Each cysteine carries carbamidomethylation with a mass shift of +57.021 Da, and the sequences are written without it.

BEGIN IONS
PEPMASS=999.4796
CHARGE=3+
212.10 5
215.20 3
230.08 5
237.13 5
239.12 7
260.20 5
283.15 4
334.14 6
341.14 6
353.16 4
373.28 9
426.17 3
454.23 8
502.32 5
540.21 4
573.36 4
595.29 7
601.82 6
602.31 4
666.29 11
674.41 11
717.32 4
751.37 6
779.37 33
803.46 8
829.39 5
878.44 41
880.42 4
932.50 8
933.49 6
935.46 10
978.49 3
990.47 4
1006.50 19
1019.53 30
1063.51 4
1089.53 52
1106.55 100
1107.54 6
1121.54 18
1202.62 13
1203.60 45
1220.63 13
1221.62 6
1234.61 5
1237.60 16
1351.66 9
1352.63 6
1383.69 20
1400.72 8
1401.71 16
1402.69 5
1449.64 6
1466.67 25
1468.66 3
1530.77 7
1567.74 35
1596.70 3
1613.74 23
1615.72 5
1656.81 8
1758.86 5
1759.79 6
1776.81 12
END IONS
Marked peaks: 260.20 = y2, 373.28 = y3, 502.32 = y4, 573.36 = y5, 674.41 = y6, 932.50 = y8, 1019.53 = y9, 1106.55 = y10, 1237.60 = y11, 1351.66 = y12, 1466.67 = y13, 1613.74 = y14, 1776.81 = y15, 237.13 = b2, 212.10 = b4^2, 666.29 = b6, 779.37 = b7, 878.44 = b8, 935.46 = b9, 1006.50 = b10, 1107.54 = b11, 1220.63 = b12, 1383.69 = b13, 1530.77 = b14, 880.42 = b16^2, 1449.64 = y13-NH3, 1596.70 = y14-NH3, 1759.79 = y15-NH3, 1089.53 = b11-H2O, 1202.62 = b12-H2O, 1203.60 = b12-NH3, 601.82 = b12-H2O^2, 602.31 = b12-NH3^2, 751.37 = a7, 230.08 = internal DN, 426.17 = internal YFD, 540.21 = internal YFDN
Best hit: VHEGDQIVGATIYFDNMSSEETAELLK
Estimated probability: 0.99
Modifications: none; Theoretical neutral mass: 2995.4121 Da; Precursor mass error: +1.6 ppm; Bonds covered: 21 of 26; Protein match: AHNAK nucleoprotein (ahnak, F1QZ50); Observed mass: 2995.417 Da; Order taken from the database: V1-H2, E3-G4, D5-Q6, L26-K27

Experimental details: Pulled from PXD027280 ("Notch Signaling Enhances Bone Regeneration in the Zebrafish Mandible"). The sample originates from Danio rerio. Conditions of this sample: material: regenerating mandible tissue. Digestion of the proteins employed trypsin. Run on Q Exactive HF. Where isotope peaks gave a fragment's charge, it was converted to its singly charged m/z.